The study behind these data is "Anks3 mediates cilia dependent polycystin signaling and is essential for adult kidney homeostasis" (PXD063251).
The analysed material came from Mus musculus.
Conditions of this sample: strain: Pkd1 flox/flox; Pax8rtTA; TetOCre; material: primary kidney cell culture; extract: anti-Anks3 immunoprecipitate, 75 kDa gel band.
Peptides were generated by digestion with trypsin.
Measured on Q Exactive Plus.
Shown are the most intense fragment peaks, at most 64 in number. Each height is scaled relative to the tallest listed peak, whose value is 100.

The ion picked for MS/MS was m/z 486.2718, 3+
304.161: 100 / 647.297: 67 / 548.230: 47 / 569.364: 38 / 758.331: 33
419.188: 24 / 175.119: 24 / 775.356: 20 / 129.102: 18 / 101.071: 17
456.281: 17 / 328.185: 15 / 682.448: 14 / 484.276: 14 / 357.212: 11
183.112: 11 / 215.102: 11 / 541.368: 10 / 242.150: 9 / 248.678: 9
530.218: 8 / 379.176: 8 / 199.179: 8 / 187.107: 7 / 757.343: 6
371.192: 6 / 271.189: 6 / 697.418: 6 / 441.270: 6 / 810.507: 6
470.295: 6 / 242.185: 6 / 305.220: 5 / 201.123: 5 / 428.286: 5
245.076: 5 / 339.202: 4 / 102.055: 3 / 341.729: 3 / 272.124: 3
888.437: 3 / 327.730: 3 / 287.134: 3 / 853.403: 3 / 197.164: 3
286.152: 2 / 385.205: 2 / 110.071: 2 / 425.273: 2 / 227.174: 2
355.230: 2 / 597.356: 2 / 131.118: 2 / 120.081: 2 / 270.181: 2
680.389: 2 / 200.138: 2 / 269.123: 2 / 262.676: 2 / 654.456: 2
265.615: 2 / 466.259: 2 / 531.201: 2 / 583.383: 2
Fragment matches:
  175.119 y1 +R
  304.161 y2 +E
  419.188 y3 +D
  548.230 y4 +E
  647.297 y5 +V
  775.356 y6 +Q
  888.437 y7 +L
  242.185 b2 +LK
  357.212 b3 +D
  456.281 b4 +V
  569.364 b5 +L
  682.448 b6 +L
  341.729 b6(2+)
  810.507 b7 +Q
  286.152 y2-H2O
  287.134 y2-NH3
  530.218 y4-H2O
  531.201 y4-NH3
  265.615 y4-H2O(2+)
  757.343 y6-H2O
  758.331 y6-NH3
  379.176 y6-H2O(2+)
  339.202 b3-H2O
  428.286 a4
  541.368 a5
  654.456 a6
  187.107 internal DV-CO
  199.179 internal LL-CO
  215.102 internal DV
  227.174 internal LL
  242.150 internal LQ
  245.076 internal ED
  328.185 internal DVL
  355.230 internal LLQ
  441.270 internal DVLL
  101.071 imm Q
  102.055 imm E
Ranked matches:
1) LKDVLLQVEDER, confident
Modifications: none
Mass error: +0.2 ppm
Cleavages seen: 10 of 11
Protein: Myosin-9 (Myh9, Q8VDD5)
Protein's organism: Mus musculus
Neutral mass: 1455.794 Da